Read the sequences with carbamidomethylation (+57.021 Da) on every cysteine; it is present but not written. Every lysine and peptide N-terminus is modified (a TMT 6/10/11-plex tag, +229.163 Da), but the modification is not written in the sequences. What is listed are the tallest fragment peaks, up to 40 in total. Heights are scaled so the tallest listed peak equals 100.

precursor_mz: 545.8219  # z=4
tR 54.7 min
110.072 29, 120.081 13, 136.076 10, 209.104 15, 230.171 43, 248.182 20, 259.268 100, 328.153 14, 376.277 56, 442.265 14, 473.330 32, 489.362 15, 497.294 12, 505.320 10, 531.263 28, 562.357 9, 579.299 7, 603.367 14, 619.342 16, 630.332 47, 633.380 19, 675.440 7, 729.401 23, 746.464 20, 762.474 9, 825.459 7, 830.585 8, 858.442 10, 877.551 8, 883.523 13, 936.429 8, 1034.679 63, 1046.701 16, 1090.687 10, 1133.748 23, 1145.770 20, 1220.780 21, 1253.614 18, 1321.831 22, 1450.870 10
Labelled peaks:
y1 +K: 376.28
y5: 1046.70
y6 +V: 1145.77
b6: 936.43
imm Y: 136.08
intact tag: 230.17
Call: YQDGDQVVEIAKK
Certainty: more likely than not
Neutral mass: 2179.258 Da

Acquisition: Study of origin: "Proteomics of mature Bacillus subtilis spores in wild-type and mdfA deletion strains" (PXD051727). Species of origin: Bacillus subtilis PY79. Sample conditions: strain: PY79; material: mature spores; extract: high pH reversed-phase peptide fraction; fraction: 4. The digesting enzyme was trypsin. The peptides were measured on Orbitrap Fusion.